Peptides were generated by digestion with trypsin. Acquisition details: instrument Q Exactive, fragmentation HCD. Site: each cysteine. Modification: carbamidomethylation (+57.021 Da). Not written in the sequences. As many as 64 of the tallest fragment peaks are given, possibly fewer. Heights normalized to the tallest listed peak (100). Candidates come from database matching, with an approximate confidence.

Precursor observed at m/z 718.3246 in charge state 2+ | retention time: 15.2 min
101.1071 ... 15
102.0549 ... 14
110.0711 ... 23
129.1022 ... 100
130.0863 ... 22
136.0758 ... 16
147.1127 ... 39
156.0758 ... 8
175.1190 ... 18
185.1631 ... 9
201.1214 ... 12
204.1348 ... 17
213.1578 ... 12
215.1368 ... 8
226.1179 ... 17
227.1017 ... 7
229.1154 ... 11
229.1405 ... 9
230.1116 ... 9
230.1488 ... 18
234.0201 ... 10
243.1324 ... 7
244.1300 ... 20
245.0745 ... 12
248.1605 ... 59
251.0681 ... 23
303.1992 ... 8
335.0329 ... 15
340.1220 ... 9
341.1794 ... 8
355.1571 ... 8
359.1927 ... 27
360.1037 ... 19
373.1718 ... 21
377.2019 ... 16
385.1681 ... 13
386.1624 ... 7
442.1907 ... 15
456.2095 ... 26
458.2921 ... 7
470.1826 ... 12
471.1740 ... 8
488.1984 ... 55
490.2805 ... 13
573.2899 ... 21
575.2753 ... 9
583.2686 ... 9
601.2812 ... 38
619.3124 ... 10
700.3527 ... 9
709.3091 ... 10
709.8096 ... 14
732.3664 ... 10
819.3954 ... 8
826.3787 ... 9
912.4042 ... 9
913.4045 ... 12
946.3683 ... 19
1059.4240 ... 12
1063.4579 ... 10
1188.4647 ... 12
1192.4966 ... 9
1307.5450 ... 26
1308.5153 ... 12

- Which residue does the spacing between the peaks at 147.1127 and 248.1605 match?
  It works out to 101.0478, which fits threonine (T) (residue mass 101.0477).

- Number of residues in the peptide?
  It has 12 residues.

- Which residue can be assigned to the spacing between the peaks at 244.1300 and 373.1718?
  The difference is 129.0418, which corresponds to glutamate (E), residue mass 129.0426.

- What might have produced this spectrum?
  KDEDEAEEIETK
Conf.: 0.99

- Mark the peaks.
  101.1071: a1
102.0549: imm. E
129.1022: y1-H2O
130.0863: y1-NH3
147.1127: y1
215.1368: int. EI-CO
226.1179: b2-H2O
227.1017: b2-NH3
230.1488: y2-H2O
243.1324: int. EI
244.1300: b2
245.0745: int. DE
248.1605: y2
355.1571: b3-H2O
359.1927: y3-H2O
360.1037: int. DED
373.1718: b3
377.2019: y3
470.1826: b4-H2O
471.1740: b4-NH3
488.1984: b4
490.2805: y4
709.3091: p-H2O 2+
709.8096: p-NH3 2+
946.3683: b8
1307.5450: y11

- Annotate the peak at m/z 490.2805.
  Ion: y4. m/z: 490.2805. Corresponds to the last 4 residues (IETK), charge 1+.

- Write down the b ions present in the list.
  b2, b3, b4 and b8.

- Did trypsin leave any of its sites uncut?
  Missed after K1; count 1.

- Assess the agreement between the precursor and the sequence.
  Theoretical m/z 718.3254; mass error -1.1 ppm.